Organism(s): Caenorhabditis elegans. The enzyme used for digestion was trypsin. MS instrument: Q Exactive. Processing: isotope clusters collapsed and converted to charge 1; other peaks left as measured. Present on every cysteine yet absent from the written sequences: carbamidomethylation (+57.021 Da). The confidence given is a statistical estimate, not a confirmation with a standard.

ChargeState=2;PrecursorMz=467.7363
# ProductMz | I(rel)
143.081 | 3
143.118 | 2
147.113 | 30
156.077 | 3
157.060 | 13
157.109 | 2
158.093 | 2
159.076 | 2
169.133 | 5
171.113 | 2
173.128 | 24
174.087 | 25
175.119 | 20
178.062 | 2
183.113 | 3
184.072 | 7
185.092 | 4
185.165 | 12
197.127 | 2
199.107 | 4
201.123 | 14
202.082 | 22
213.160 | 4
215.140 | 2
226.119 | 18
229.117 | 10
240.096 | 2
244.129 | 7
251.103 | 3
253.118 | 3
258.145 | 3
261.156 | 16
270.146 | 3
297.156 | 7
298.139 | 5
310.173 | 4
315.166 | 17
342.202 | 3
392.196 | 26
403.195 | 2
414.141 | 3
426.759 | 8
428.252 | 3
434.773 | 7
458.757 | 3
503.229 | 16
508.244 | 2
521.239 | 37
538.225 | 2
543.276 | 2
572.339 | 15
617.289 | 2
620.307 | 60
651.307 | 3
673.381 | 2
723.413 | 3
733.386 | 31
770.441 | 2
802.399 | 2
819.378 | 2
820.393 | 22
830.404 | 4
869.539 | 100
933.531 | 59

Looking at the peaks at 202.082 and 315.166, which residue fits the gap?
Between the peaks lies a gap of 113.084, matching leucine or isoleucine (L/I), for which the residue mass is 113.084.

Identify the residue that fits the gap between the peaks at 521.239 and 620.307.
The spacing comes out at 99.068. That corresponds to valine (V), residue mass 99.068.

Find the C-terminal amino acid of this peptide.
Lysine (K).

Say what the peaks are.
y1 (147.113), y2 (261.156), y3 (392.196), y4 (521.239), y5 (620.307), y6 (733.386), b2 (202.082), b3 (315.166), b5 (543.276), y2-NH3 (244.129), y4-H2O (503.229), b2-H2O (184.072), b3-H2O (297.156), b3-NH3 (298.139), a2 (174.087), internal SL-CO (173.128), internal SL-H2O (183.113), internal LV-CO (185.165), internal SL (201.123), internal LV (213.160), internal VE (229.117), internal LVE (342.202)

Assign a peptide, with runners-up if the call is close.
NSLVEMNK, 99%

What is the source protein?
Mediator of RNA polymerase II transcription subunit 29 (mdt-29, Q9XUS2), residues 312 to 319.

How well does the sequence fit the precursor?
Theoretical m/z 467.7368; mass error -1.0 ppm.

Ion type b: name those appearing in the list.
b2, b3 and b5.